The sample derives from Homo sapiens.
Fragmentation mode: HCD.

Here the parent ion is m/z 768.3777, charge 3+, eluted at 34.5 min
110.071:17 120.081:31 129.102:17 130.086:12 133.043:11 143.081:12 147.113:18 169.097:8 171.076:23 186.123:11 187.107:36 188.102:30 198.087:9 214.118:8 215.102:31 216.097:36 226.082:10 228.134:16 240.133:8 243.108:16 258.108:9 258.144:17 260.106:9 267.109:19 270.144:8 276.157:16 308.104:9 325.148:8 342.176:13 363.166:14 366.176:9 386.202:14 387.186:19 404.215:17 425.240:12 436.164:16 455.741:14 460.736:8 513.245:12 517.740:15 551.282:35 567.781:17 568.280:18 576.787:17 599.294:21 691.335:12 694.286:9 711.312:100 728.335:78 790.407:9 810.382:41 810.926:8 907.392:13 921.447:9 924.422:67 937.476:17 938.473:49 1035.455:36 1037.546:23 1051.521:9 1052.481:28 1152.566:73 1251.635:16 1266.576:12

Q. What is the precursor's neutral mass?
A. M = (m/z − 1.00728) × 3 = 2302.111 Da.

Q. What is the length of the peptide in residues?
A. Residue count: 19.

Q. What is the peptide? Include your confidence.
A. {"NTFVHEPLVDVQNVC[+57.0215]FQEK": "99%"}

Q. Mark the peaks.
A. immonium H at 110.071, immonium F at 120.081, y1-H2O at 129.102, y1-NH3 at 130.086, immonium C(cam) at 133.043, y1 at 147.113, internal NV-CO at 186.123, internal VD-CO at 187.107, a2 at 188.102, b2-H2O at 198.087, internal NV at 214.118, internal VD at 215.102, b2 at 216.097, internal VQ at 228.134, internal QN at 243.108, internal QE at 258.108, y2-H2O at 258.144, internal VC[+57.0215] at 260.106, internal HE at 267.109, y2 at 276.157, internal C[+57.0215]F at 308.104, internal VQN at 342.176, b3 at 363.166, internal VHE at 366.176, y3-H2O at 386.202, y3-NH3 at 387.186, y3 at 404.215, internal PLVD at 425.240, internal C[+57.0215]FQ at 436.164, b8-H2O^2+ at 460.736, internal FVHE at 513.245, y8-H2O^2+ at 517.740, y4 at 551.282, b10-H2O^2+ at 567.781, b10-NH3^2+ at 568.280, b10^2+ at 576.787, b5 at 599.294, y5-NH3 at 694.286, y5 at 711.312, b6 at 728.335, y6 at 810.382, y7-NH3 at 907.392, y15^2+ at 921.447, y7 at 924.422, b8 at 938.473, y8-NH3 at 1035.455, b9 at 1037.546, y8 at 1052.481, b10 at 1152.566, b11 at 1251.635, y10 at 1266.576

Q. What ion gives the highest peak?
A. The peak at m/z 711.312 is the ion y5, which here means the last 5 residues (CFQEK), charge 1+.